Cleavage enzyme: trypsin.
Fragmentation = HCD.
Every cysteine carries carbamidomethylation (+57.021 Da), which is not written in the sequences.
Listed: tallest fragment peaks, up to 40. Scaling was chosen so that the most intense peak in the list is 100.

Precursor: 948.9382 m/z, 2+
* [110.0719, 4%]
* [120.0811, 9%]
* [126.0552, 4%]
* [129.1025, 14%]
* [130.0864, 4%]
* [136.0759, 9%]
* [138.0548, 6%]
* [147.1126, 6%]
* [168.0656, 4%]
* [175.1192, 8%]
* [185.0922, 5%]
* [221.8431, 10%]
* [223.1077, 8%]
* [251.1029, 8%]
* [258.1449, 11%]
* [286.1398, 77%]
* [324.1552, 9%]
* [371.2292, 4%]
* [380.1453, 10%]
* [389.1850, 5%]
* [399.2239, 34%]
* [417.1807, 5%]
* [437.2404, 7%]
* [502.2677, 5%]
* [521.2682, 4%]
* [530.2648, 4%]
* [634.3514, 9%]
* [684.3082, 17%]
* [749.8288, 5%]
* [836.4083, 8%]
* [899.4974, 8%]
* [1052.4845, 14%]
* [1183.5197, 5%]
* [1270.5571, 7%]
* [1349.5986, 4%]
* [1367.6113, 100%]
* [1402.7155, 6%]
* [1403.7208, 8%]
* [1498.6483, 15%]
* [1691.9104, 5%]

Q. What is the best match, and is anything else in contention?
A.
#1 DGLLMPSMSESDLTTSGR (prob. 99%)

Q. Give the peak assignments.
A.
175.1192: y1 +R
521.2682: y5
634.3514: y6 +L
836.4083: y8 +SD
1052.4845: y10 +SE
1183.5197: y11 +M
1270.5571: y12 +S
1367.6113: y13 +P
684.3082: y13^2
1498.6483: y14 +M
749.8288: y14^2
286.1398: b3 +DGL
399.2239: b4 +L
530.2648: b5 +M
1349.5986: y13-H2O
258.1449: a3
371.2292: a4
502.2677: a5
185.0922: int. PS

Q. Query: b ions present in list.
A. b3, b4 and b5.